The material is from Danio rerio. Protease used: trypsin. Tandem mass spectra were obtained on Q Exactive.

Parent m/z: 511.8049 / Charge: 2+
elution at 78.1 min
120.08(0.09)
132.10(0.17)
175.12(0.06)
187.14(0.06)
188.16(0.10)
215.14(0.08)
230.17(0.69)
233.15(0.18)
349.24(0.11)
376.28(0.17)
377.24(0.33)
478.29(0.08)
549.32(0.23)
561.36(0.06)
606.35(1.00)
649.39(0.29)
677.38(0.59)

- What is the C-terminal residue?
  Residue: leucine or isoleucine (L/I).

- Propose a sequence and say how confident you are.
  [TMT6plex]-FTAGALTL
ID confidence: secure, 99%

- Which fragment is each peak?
  F immonium at 120.08 | y1 at 132.10 | y2-H2O at 215.14 | intact tag at 230.17 | y2 at 233.15 | a1 at 349.24 | b1 at 377.24 | b2 at 478.29 | b3 at 549.32 | b4 at 606.35 | a5 at 649.39 | b5 at 677.38